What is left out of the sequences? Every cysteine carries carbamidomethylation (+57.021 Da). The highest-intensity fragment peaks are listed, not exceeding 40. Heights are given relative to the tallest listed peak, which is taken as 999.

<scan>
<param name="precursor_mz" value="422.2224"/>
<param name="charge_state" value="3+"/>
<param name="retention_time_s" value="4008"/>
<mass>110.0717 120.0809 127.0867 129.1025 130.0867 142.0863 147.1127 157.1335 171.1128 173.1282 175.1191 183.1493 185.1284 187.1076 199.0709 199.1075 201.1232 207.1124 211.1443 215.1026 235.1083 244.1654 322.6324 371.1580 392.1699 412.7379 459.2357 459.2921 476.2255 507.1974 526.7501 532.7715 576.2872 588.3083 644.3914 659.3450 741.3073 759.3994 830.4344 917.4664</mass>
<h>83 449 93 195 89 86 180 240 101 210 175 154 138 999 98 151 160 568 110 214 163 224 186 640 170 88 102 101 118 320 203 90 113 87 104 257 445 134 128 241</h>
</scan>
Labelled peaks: Imm-F = 120.0809, y1-H2O = 129.1025, y1-NH3 = 130.0867, y1 = 147.1127, a2 = 173.1282, b2 = 201.1232, y2 = 244.1654, y9^2 = 459.2357, y4 = 459.2921, y10^2 = 532.7715, y11^2 = 576.2872, y7 = 759.3994, y8 = 830.4344, y9 = 917.4664
Peptide: ISFSAN(deam)NASKPK (55%); ISFSANN(deam)ASKPK (45%)

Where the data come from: Experimental condition: organism: Synechococcus; treatment: uninfected. Digestion was done with trypsin. Mass spectrometer: Q Exactive. Fragmentation method: HCD.